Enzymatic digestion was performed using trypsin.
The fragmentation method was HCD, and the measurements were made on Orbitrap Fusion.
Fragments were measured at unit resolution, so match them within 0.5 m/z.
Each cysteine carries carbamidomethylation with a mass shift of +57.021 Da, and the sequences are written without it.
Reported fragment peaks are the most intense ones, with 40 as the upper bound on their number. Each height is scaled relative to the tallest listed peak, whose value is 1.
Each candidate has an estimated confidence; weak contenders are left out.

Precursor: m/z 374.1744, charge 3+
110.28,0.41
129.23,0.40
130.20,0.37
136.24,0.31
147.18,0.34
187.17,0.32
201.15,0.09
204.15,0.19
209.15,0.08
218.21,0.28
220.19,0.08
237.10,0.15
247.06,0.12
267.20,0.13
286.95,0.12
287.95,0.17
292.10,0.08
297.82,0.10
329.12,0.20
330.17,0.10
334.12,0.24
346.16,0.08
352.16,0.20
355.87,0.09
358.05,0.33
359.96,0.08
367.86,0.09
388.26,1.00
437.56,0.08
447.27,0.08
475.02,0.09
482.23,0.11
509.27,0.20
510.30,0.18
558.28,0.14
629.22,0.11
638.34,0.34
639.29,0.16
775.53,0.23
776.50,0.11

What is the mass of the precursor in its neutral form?
1119.501 Da [(m/z − 1.00728) × 3].

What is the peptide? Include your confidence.
#1 MDVHEYQAK (near certain)

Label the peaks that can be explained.
388.26 -> y6^2+ or b6^2+; 110.28 -> immonium H; 129.23 -> y1-18; 638.34 -> y5; 147.18 -> y1; 136.24 -> immonium Y; 218.21 -> y2; 775.53 -> y6 or b6; 509.27 -> y4; 639.29 -> y5 iso1; 247.06 -> b2; 297.82 -> b5-18^2+; 201.15 -> y2-17; 346.16 -> b3 or y3